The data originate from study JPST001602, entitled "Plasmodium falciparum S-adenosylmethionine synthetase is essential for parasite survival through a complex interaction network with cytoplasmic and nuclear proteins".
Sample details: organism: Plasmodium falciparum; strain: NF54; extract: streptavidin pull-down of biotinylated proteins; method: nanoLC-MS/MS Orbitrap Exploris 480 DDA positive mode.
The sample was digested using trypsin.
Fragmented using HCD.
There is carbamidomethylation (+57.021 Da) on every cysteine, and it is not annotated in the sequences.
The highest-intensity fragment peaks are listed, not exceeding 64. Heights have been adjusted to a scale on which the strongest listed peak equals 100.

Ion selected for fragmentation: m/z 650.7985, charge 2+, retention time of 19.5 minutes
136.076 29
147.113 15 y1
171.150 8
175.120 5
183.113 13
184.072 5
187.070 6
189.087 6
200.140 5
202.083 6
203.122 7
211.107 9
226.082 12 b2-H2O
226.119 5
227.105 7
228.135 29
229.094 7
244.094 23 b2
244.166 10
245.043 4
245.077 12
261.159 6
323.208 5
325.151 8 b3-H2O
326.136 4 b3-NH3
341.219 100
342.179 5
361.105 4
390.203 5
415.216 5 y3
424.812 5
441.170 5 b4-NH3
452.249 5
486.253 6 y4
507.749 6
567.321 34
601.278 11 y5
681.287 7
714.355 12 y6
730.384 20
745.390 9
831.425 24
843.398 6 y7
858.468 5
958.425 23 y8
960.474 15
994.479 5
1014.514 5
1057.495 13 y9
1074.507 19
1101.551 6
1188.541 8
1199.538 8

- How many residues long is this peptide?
  11 residues long.

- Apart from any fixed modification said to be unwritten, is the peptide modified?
  No, nothing to report.

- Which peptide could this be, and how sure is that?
  ENVDEIDAHMK [almost certain]
Apparently also in the isolation window: LNNETYPEPPK (2+, m/z 651.32): 228.14 is b2, 244.17 is y2, 341.22 is y3, 342.18 is b3, 730.38 is y6, 831.43 is y7, 960.47 is y8, 1074.51 is y9